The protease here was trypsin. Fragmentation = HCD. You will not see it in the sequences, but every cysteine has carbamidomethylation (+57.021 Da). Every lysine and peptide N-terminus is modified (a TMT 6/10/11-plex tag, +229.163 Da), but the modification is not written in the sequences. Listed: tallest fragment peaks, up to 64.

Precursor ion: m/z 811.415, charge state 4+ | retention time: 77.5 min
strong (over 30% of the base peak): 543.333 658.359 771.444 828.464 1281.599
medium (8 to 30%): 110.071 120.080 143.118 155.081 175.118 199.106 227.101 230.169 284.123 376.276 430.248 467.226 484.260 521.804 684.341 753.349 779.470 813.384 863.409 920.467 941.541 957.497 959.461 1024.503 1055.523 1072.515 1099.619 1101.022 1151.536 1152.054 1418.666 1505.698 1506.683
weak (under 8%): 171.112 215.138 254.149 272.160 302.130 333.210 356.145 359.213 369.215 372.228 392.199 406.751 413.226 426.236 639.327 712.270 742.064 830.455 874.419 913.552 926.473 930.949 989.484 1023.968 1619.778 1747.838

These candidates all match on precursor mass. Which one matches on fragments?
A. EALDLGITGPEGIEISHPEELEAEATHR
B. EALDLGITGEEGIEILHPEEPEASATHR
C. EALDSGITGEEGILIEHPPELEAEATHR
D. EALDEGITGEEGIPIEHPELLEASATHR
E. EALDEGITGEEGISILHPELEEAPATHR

A, EALDLGITGPEGIEISHPEELEAEATHR.

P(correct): 99%
Assigned peaks:
immonium H	110.07
LG-CO internal	143.12
GP internal	155.08
LG internal	171.11
y(1)	175.12
PE-CO internal	199.11
IT internal	215.14
PE internal	227.10
whole tag	230.17
GIT-H2O internal	254.15
GIT internal	272.16
GPE internal	284.12
PEE internal	356.15
b(1)	359.21
ITGP internal	369.22
y(3)	413.23
b(2)	430.25
EISH internal	467.23
y(4)	484.26
b(3)	543.33
b(4)	658.36
y(6)	684.34
y(13)++	753.35
b(5)	771.44
y(7)	813.38
b(6)	828.46
y(15)++	874.42
a(7)	913.55
y(8)	926.47
y(16)++	930.95
b(7)	941.54
y(17)++	959.46
y(9)	1055.52
y(19)++	1072.52
b(9)	1099.62
y(20)++	1101.02
y(21)++	1151.54
y(11)	1281.60
y(12)	1418.67
y(13)	1505.70
y(15)	1747.84